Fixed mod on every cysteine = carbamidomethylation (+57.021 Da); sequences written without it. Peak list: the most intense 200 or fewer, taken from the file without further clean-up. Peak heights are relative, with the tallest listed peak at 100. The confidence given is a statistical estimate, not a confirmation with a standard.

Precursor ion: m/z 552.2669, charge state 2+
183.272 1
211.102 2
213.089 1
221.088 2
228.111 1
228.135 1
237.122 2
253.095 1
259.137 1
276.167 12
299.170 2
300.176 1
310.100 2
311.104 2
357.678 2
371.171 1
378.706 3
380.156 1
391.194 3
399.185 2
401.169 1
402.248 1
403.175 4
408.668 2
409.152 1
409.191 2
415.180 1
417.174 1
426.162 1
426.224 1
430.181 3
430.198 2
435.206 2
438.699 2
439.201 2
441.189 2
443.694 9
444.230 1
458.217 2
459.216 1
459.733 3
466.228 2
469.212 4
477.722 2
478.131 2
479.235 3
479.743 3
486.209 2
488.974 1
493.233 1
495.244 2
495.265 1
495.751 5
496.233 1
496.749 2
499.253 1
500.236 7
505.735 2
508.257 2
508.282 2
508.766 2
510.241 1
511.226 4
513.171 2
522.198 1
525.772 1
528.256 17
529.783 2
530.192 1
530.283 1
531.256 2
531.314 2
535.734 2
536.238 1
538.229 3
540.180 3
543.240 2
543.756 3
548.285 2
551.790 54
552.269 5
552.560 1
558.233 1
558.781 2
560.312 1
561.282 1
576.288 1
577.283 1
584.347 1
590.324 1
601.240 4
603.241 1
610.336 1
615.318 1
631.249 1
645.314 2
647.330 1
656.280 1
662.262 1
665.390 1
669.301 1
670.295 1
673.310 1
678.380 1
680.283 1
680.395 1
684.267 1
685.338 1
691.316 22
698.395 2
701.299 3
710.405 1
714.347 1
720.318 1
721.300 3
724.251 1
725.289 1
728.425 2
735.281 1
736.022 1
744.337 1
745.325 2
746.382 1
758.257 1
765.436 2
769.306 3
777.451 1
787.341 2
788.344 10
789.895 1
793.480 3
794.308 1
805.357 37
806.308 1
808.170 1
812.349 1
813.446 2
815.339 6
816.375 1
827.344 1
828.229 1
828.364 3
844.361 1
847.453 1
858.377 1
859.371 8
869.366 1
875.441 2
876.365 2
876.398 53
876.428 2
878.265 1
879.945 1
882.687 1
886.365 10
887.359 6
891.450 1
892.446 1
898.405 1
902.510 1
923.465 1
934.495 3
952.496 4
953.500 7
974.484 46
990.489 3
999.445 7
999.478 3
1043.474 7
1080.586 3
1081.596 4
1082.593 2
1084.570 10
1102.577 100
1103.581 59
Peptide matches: {"NLANYHDTR": "99%"}
Mods: none
Calculated mass: 1102.5156 Da
Mass error: +3.3 ppm
Intensity explained: 25%
Bonds covered: 7 of 8
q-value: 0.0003
Order not shown by the fragments: T8-R9
Ion assignments:
276.167 y2
391.194 y3
528.256 y4
691.316 y5
805.357 y6
876.398 y7
438.699 y7^2
495.244 y8^2
228.135 b2
299.170 b3
828.364 b7
259.137 y2-NH3
510.241 y4-H2O
511.226 y4-NH3
673.310 y5-H2O
787.341 y6-H2O
858.377 y7-H2O
859.371 y7-NH3
543.756 precursor-NH3^2
552.269 precursor^2
486.209 int ANYH
439.201 y7^2 M+1

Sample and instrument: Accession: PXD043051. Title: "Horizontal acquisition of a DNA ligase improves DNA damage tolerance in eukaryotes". organism=Adineta vaga. Experimental condition: material: whole animal soluble protein extract. Protein cleavage by trypsin. The peptides were measured on timsTOF Pro.